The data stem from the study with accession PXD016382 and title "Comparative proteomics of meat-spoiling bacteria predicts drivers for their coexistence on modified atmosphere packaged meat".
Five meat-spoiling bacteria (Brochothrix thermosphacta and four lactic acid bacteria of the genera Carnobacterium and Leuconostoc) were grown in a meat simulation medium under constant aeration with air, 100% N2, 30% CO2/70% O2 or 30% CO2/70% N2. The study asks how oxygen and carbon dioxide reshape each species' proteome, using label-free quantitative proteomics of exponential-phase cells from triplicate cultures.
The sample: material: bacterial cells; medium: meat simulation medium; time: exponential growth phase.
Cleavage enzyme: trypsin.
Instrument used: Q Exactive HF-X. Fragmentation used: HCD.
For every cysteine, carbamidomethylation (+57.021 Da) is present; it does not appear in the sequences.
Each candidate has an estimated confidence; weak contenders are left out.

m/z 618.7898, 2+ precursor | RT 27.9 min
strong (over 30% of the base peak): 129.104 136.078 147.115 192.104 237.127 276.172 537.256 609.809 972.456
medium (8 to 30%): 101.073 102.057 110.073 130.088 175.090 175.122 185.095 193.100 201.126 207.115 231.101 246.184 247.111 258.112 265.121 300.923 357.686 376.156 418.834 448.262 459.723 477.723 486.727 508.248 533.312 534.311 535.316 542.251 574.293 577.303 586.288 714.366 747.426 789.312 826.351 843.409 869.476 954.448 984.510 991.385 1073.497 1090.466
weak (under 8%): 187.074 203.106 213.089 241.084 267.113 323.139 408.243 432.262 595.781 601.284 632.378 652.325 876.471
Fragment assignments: immonium E (102.057); immonium H (110.073); y1-H2O (129.104); y1-NH3 (130.088); immonium Y (136.078); y1 (147.115); internal-TE-CO (203.106); internal-TE-H2O (213.089); internal-TE (231.101); a2 (237.127); y2 (246.184); b2-H2O (247.111); b2 (265.121); internal-EH (267.113); y5++ (357.686); b3-H2O (376.156); y3 (448.262); y7-H2O++ (477.723); y7++ (486.727); y8++ (537.256); y4 (577.303); y5 (714.366); b6 (789.312); y6 (843.409); y7-H2O (954.448); y7 (972.456); b7 (991.385); y8 (1073.497); b8 (1090.466)
Potential peptides:
  YTEEHEW[+15.9949]VK	90%
Theoretical neutral mass: 1235.5459 Da; Backbone bonds with an ion: 8 of 8; From protein: Glycine cleavage system H protein (gcvH, A0A1D2LX22); Location: 9-17; Species: Brochothrix thermosphacta; Observed mass: 1235.565 Da; Order not shown by the fragments: none